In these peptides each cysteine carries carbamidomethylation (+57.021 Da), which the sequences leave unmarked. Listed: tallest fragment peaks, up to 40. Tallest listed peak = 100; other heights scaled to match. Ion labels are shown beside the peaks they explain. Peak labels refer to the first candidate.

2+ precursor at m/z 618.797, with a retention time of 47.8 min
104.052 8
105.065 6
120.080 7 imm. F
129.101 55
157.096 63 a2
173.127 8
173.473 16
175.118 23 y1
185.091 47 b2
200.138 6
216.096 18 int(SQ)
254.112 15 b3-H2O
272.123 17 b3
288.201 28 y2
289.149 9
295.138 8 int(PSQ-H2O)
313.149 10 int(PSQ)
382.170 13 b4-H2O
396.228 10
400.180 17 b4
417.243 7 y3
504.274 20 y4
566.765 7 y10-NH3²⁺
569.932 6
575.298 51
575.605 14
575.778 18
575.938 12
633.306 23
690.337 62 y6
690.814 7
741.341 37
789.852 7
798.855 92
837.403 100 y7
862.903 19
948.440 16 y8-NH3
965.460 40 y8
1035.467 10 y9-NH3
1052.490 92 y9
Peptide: SPSQFDASELR
Chance of being right: 0.99
Intensity explained: 60% | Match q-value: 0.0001 | Observed mass: 1235.579 Da

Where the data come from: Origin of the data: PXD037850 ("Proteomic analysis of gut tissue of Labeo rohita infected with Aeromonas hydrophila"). Taxonomy: Labeo rohita. The sample: material: intestine tissue; treatment: vehicle (PBS injection); time: 48 hours post infection. Protease for the digest: trypsin. Mass spectrometer Orbitrap Fusion, fragmentation HCD.